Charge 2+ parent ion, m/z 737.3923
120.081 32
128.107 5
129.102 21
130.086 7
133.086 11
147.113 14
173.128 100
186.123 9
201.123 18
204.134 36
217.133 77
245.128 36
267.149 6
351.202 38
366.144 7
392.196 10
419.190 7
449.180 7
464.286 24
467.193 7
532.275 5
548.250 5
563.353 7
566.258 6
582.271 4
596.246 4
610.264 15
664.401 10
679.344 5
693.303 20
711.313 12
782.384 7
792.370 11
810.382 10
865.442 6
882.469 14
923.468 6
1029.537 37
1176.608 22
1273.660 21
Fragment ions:
y1 +K 147.11
y2 +G 204.13
y3 +F 351.20
y4 +L 464.29
y5 +V 563.35
y6 +T 664.40
y7 +W[+31.9898] 882.47
y8 +F 1029.54
y9 +F 1176.61
y10 +P 1273.66
b2 +TV 201.12
b6 810.38
y1-H2O 129.10
y1-NH3 130.09
y2-H2O 186.12
y7-NH3 865.44
b6-H2O 792.37
a2 173.13
a6 782.38
int. PF-CO 217.13
int. PF 245.13
int. FW[+31.9898] 366.14
int. PFF 392.20
int. W[+31.9898]TV 419.19
int. FW[+31.9898]T-H2O 449.18
int. FW[+31.9898]T 467.19
int. W[+31.9898]TVL 532.28
int. FW[+31.9898]TV 566.26
int. PFFW[+31.9898] 610.26
int. PFFW[+31.9898]T 711.31
imm. F 120.08
Best hit: TVPFFW[+31.9898]TVLFGK, probable
Chemical formula: C75H104N14O17
Backbone bonds with an ion: 10 of 11
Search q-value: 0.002
Observed mass: 1472.770 Da
Order taken from the database: T1-V2

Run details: Species in the dataset: Spodoptera frugiperda and Trichoplusia ni. Experimental condition: strain: Sf21; material: cells; extract: tryptic peptides, high pH reversed-phase prefractionated; method: MaxQuant Andromeda peak list, HCD FTMS. Proteolysis was carried out with trypsin. Where isotope peaks gave a fragment's charge, it was converted to its singly charged m/z.